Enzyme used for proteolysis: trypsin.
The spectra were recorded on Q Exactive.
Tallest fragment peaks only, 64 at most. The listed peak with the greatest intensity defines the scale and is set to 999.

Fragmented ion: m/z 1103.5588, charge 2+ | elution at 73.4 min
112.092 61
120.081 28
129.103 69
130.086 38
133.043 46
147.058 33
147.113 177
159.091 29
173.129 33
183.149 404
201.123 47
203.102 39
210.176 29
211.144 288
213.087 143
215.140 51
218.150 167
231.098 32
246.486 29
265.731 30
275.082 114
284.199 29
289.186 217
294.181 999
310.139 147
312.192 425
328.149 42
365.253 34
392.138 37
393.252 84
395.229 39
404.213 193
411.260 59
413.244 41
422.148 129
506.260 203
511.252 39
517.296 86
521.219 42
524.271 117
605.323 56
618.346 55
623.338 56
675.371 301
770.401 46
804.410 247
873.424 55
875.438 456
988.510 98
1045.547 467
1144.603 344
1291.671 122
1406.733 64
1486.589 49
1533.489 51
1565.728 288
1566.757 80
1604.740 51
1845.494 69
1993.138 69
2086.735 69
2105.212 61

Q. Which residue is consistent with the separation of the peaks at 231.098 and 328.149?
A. The match is proline (P): gap 97.051, residue mass 97.053.

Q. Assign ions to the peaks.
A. 147.113 -> y1, 218.150 -> y2, 289.186 -> y3, 404.213 -> y4, 517.296 -> y5, 618.346 -> y6, 675.371 -> y7, 804.410 -> y8, 875.438 -> y9, 1045.547 -> y11, 1144.603 -> y12, 1291.671 -> y13, 988.510 -> y19^2, 231.098 -> b2, 328.149 -> b3, 129.103 -> y1-H2O, 130.086 -> y1-NH3, 201.123 -> y2-NH3, 213.087 -> b2-H2O, 310.139 -> b3-H2O, 524.271 -> b5-H2O, 623.338 -> b6-H2O, 203.102 -> a2, 183.149 -> int(PL-CO), 211.144 -> int(PL), 215.140 -> int(LT), 275.082 -> int(C[+57.0215]N), 294.181 -> int(TPL-H2O), 312.192 -> int(TPL), 411.260 -> int(PLTV), 422.148 -> int(C[+57.0215]NF), 521.219 -> int(VC[+57.0215]NF), 120.081 -> imm F, 133.043 -> imm C(cam)

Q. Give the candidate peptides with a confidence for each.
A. ETPLTVC[+57.0215]NFVGLAEGTLDAAK
Certainty: 99%
Other candidates: none in contention

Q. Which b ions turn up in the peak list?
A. b2 and b3.

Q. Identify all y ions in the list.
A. y1, y2, y3, y4, y5, y6, y7, y8, y9, y11, y12, y13 and y19.

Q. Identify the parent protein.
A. peptidylprolyl isomerase (TPE_2774, S6A5C3, Treponema pedis), residues 70 to 90.